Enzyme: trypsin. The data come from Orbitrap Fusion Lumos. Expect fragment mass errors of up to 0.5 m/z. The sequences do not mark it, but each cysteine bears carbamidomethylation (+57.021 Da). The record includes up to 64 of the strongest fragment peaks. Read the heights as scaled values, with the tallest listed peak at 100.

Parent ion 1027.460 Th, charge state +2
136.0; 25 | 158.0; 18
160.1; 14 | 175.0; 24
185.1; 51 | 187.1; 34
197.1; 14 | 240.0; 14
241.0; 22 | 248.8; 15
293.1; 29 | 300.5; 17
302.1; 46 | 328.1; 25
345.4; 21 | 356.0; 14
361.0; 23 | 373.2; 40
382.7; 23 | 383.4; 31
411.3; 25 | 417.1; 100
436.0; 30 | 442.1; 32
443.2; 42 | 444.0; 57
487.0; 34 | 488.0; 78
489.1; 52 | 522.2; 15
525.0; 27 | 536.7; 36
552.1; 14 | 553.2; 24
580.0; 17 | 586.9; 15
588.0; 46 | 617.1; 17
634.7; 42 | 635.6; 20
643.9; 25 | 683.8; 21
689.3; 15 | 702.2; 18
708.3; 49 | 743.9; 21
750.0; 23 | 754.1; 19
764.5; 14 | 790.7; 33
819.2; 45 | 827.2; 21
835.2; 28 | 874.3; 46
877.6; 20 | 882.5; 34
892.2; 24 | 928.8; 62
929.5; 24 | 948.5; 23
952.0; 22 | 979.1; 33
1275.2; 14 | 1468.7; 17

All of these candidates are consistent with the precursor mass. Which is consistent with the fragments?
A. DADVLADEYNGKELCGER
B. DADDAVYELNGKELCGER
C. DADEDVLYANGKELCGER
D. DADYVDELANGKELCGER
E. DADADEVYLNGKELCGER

B, sequence DADDAVYELNGKELCGER. Series b and y, matched ions: 7 for A, 12 for B, 6 for C, 6 for D and 10 for E.

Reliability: 99%
Peak assignments:
136.0	Y immonium
175.0	y(1)
187.1	b(2)
302.1	b(3)
417.1	b(4)
488.0	b(5)
643.9	y(11)-H2O^2+
948.5	y(8)